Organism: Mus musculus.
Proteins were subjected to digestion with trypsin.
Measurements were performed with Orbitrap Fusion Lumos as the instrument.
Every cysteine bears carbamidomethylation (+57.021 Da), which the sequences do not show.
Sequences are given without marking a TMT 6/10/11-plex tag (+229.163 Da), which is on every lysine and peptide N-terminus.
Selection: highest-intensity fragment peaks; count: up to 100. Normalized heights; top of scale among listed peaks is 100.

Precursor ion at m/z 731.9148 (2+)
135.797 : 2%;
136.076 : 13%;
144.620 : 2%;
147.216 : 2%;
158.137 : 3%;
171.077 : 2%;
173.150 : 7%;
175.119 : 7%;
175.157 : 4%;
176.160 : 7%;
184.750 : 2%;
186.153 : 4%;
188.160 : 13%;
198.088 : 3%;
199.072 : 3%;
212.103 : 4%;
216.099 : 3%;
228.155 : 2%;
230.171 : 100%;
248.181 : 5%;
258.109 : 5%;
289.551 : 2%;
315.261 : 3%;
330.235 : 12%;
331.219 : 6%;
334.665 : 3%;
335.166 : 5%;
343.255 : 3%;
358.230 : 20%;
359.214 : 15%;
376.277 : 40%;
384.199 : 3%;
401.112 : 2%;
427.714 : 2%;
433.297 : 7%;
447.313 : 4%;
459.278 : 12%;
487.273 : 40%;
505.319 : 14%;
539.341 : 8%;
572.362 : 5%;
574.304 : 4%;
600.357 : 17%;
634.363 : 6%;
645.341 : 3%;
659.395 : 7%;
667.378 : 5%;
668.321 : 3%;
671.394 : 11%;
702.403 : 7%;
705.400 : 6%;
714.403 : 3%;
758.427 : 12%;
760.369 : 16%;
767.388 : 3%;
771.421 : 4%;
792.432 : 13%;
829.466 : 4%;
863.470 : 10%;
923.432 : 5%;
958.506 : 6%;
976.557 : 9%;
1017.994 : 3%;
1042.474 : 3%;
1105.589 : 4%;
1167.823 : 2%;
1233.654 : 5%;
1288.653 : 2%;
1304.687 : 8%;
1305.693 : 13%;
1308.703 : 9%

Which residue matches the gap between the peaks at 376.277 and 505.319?
Gap of 129.042 observed, consistent with residue mass 129.043 for glutamate (E).

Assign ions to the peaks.
tag ion at 230.171; a1 at 330.235; b1 at 358.230; y1 at 376.277; a2 at 459.278; b2 at 487.273; y2 at 505.319; a3 at 572.362; b3 at 600.357; y3 at 634.363; b4 at 671.394; y4 at 705.400; b5 at 758.427; y5 at 792.432; b6 at 829.466; y6 at 863.470; b7 at 958.506; y7 at 976.557; y8 at 1105.589

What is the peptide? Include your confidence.
1) QELASAEEK, 99%

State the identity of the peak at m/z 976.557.
m/z 976.557 is due to y7, that is, the last 7 residues (LASAEEK), charge 1+.

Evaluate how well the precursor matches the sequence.
Calculated m/z 731.9113 implies an error of +4.8 ppm.

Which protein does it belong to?
Transmembrane and coiled-coil domain protein 3 (Tmcc3, Q8R310), residues 356 to 364.

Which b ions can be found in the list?
b1, b2, b3, b4, b5, b6 and b7.